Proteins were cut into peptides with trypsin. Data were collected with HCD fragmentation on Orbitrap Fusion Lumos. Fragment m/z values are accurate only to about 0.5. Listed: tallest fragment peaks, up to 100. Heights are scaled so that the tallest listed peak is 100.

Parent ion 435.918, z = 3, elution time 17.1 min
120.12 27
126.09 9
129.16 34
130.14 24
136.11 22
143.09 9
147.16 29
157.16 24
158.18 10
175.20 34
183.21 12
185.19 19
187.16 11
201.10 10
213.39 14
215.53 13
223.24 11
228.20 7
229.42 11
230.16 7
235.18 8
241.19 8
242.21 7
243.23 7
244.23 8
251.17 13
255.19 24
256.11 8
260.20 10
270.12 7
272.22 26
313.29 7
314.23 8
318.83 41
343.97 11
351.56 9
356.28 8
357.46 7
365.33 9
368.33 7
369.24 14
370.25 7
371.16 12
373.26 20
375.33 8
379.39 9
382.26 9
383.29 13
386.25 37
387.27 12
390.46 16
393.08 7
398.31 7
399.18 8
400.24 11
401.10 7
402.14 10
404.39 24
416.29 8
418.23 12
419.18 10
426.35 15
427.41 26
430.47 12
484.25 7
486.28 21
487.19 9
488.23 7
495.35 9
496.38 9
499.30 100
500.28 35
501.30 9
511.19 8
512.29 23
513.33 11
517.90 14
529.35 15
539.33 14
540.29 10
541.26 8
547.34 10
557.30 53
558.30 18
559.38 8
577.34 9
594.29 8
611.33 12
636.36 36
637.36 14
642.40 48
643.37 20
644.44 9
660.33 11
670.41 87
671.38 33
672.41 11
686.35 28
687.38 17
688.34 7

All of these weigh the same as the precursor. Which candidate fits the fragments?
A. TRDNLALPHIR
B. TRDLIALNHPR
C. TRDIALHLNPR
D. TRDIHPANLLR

The answer is TRDIALHLNPR, option C. Series b and y, matched ions: 9 for A, 12 for B, 17 for C and 8 for D.

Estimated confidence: 99%
Fragment matches:
175.20 y1
272.22 y2
386.25 y3
499.30 y4
636.36 y5
318.83 y5^2
375.33 y6^2
373.26 b3
486.28 b4
557.30 b5
670.41 b6
404.39 b7^2
517.90 b9^2
157.16 y1-H2O
255.19 y2-NH3
369.24 y3-NH3
241.19 b2-NH3
230.16 a2
387.27 y3 isotope
487.19 b4 isotope
500.28 y4 isotope
558.30 b5 isotope
637.36 y5 isotope
671.38 b6 isotope